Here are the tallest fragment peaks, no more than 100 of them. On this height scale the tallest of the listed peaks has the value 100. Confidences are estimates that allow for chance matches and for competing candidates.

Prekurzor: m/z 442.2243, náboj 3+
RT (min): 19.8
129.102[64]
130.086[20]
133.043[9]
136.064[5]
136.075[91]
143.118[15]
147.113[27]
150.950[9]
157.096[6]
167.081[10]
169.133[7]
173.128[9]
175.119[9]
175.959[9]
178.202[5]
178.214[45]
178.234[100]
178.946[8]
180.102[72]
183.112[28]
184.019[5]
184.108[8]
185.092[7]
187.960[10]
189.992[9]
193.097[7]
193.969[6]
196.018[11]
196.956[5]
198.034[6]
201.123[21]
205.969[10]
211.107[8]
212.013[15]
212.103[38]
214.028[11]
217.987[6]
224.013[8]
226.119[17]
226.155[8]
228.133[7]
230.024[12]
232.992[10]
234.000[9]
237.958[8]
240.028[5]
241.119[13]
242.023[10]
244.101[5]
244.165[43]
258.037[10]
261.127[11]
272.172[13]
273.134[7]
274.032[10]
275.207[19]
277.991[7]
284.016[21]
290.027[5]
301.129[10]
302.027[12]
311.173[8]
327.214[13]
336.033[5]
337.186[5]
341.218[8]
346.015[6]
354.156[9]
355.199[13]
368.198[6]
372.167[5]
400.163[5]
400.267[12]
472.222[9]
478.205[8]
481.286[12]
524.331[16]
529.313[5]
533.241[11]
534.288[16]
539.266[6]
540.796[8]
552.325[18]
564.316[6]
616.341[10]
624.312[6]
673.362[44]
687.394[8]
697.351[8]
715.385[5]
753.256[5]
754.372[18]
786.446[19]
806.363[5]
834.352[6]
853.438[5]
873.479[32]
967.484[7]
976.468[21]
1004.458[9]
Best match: LM(ox)PNVGYGSDKK (confidence 95%)
Matched intensity: 21% | Specificity: one end was not made by the enzyme | Residues whose order the peaks leave open: L1-M2, G8-D10
Peaks accounted for: 129.102 = y1-H2O, 130.086 = y1-NH3, 136.075 = imm(Y), 147.113 = y1, 261.127 = b2, 275.207 = y2, 472.222 = b4, 534.288 = y5, 564.316 = b6-CH4SO, 697.351 = y6, 754.372 = y7, 853.438 = y8, 967.484 = y9

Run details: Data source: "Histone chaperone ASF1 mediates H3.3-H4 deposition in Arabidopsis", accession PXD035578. Source organism: Arabidopsis thaliana. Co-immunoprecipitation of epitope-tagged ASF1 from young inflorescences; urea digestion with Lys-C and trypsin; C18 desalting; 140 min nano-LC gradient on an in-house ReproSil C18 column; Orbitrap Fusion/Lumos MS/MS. Protease: trypsin. How were the ions fragmented? By HCD.